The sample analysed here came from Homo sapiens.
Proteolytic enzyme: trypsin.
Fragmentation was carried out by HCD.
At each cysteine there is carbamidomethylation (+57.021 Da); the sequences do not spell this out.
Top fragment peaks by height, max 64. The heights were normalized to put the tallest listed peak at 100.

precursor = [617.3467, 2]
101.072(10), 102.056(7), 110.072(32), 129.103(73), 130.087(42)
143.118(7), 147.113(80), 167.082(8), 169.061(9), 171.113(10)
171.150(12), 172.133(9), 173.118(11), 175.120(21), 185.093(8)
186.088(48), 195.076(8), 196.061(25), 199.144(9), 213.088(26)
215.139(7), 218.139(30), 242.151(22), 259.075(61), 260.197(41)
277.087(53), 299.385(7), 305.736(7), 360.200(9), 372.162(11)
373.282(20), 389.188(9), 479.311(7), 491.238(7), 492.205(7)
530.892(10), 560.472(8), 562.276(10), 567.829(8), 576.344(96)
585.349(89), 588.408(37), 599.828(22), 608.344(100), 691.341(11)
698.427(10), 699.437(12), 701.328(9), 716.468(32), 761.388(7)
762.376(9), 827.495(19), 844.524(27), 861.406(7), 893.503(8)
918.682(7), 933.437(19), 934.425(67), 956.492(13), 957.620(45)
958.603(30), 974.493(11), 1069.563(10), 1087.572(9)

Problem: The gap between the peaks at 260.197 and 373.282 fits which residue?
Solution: Measured gap 113.085 versus residue mass 113.084: a match to leucine or isoleucine (L/I).

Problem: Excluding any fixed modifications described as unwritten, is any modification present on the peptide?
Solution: Yes - oxidation on M2.

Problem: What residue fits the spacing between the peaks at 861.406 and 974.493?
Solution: The residue matching the gap of 113.087 is leucine or isoleucine (L/I), residue mass 113.084.

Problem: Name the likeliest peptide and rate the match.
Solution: EM(ox)LQQSKILK - 0.99

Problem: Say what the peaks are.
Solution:
608.344	prec-H2O++
585.349	prec-CH4SO++
147.113	y_1+
129.103	y_1-H2O+
259.075	b_2-H2O+
277.087	b_2+
957.620	y_8+
130.087	y_1-NH3+
260.197	y_2+
588.408	y_5+
716.468	y_6+
844.524	y_7+
213.088	b_2-CH4SO+
242.151	internal-LQ
373.282	y_3+
827.495	y_7-NH3+
956.492	b_8-H2O+
699.437	y_6-NH3+
974.493	b_8+
372.162	b_3-H2O+
101.072	immonium Q
1069.563	b_9-H2O+
1087.572	b_9+
389.188	internal-M(ox)LQ
102.056	a_1+
479.311	y_8++
861.406	b_7+

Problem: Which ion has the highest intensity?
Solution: The ion at m/z 608.344 is prec-H2O++, corresponding to the whole peptide after loss of water.

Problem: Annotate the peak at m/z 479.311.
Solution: m/z 479.311 represents y_8++, namely the last 8 residues (LQQSKILK), charge 2+.

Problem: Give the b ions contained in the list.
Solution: b2, b7, b8 and b9.

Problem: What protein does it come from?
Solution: Heat shock protein HSP 90-alpha (HSP90AA1, P07900), residues 401 to 410; it is shared, with other genes numbering 2.